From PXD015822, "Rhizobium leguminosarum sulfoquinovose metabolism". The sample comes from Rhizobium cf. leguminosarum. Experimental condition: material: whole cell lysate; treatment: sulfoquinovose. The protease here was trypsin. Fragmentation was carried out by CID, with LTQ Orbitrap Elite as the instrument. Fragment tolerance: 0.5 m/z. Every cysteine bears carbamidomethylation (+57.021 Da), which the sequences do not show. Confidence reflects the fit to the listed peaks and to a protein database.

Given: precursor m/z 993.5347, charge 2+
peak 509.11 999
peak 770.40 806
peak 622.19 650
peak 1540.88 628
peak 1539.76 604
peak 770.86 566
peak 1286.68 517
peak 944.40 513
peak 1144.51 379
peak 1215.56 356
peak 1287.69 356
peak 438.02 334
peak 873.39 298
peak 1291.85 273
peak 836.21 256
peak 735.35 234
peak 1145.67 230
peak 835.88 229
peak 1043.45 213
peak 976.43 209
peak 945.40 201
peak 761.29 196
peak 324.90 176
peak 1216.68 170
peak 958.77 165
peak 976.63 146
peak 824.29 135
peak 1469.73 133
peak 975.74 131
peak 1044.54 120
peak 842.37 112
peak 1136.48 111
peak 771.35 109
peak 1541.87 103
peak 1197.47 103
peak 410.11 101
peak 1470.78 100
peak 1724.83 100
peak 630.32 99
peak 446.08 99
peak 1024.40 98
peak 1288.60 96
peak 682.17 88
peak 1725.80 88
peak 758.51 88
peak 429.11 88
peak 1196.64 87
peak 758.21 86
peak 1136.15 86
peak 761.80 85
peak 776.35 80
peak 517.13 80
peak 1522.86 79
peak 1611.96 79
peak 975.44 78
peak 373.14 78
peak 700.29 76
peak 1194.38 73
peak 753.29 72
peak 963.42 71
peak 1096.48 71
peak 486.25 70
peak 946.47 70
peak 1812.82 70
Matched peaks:
- 446.08: y4
- 517.13: y5
- 630.32: y6
- 758.51: y7
- 873.39: y8
- 944.40: y9
- 1043.45: y10
- 1144.51: y11
- 1215.56: y12
- 1286.68: y13
- 1539.76: y16
- 770.40: y16 2+
- 835.88: y17 2+
- 700.29: b7
- 771.35: b8
- 842.37: b9
- 1469.73: b15
- 1540.88: b16
- 1724.83: b18
- 761.29: y16-H2O 2+
- 682.17: b7-H2O
- 753.29: b8-H2O
- 824.29: b9-H2O
- 1024.40: b11-H2O
- 1096.48: b12-NH3
- 429.11: b4-H2O or y4-NH3
- 945.40: y9 iso1
- 1044.54: y10 iso1
- 1145.67: y11 iso1
- 1216.68: y12 iso1
- 1287.69: y13 iso1
- 1470.78: b15 iso1
- 1541.87: b16 iso1
- 1725.80: b18 iso1
ID: TLTMPGVAATVADQIAALSR
Chance of being right: 0.99
Elemental formula: C85H148N24O28S
Mass error: -3.4 ppm
Intensity explained: 57%
Cleavages seen: 13 of 19
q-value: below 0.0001
Observed mass: 1985.055 Da